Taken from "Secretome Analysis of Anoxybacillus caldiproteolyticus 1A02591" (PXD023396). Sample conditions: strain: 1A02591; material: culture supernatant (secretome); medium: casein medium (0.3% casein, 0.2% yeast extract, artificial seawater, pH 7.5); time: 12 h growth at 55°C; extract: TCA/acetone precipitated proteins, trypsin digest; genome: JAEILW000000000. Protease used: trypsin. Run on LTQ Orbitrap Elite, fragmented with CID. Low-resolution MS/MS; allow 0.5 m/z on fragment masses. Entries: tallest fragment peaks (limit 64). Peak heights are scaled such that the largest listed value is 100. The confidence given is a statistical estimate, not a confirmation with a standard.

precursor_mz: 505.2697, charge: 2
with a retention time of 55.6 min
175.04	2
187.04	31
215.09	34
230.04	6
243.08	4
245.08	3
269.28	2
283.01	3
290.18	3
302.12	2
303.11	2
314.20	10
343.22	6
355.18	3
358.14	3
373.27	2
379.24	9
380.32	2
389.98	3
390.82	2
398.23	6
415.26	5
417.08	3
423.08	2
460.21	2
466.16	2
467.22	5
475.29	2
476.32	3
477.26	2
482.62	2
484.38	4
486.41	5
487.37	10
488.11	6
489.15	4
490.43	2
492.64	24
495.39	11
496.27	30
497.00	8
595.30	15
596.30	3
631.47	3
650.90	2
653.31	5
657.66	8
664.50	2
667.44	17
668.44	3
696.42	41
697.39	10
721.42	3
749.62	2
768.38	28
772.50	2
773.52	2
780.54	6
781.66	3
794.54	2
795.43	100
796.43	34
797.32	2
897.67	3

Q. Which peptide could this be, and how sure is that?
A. TIVTSEFGR, almost certain, 98%

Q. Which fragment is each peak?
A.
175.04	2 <y(1)+>
187.04	31 <a(2)+>
215.09	34 <b(2)+>
230.04	6 <unknown>
243.08	4 <unknown>
245.08	3 <unknown>
269.28	2 <unknown>
283.01	3 <unknown>
290.18	3 <unknown>
302.12	2 <unknown>
303.11	2 <unknown>
314.20	10 <b(3)+>
343.22	6 <unknown>
355.18	3 <unknown>
358.14	3 <unknown>
373.27	2 <unknown>
379.24	9 <y(3)+>
380.32	2 <y(3)+ isotope>
389.98	3 <unknown>
390.82	2 <unknown>
398.23	6 <unknown>
415.26	5 <b(4)+>
417.08	3 <unknown>
423.08	2 <unknown>
460.21	2 <unknown>
466.16	2 <unknown>
467.22	5 <unknown>
475.29	2 <unknown>
476.32	3 <unknown>
477.26	2 <unknown>
482.62	2 <unknown>
484.38	4 <b(5)-H2O+>
486.41	5 <unknown>
487.37	10 <unknown>
488.11	6 <unknown>
489.15	4 <unknown>
490.43	2 <unknown>
492.64	24 <unknown>
495.39	11 <unknown>
496.27	30 <precursor-H2O++>
497.00	8 <unknown>
595.30	15 <y(5)+>
596.30	3 <y(5)+ isotope>
631.47	3 <b(6)+>
650.90	2 <unknown>
653.31	5 <unknown>
657.66	8 <unknown>
664.50	2 <unknown>
667.44	17 <unknown>
668.44	3 <unknown>
696.42	41 <y(6)+>
697.39	10 <y(6)+ isotope>
721.42	3 <unknown>
749.62	2 <unknown>
768.38	28 <unknown>
772.50	2 <unknown>
773.52	2 <unknown>
780.54	6 <unknown>
781.66	3 <unknown>
794.54	2 <unknown>
795.43	100 <y(7)+>
796.43	34 <y(7)+ isotope>
797.32	2 <unknown>
897.67	3 <unknown>

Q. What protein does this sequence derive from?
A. Phosphoglucomutase (HNR31_001492, A0A7W0BZR6), residues 355 to 363.

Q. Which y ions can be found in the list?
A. y1, y3, y5, y6 and y7.

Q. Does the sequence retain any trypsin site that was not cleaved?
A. There are none.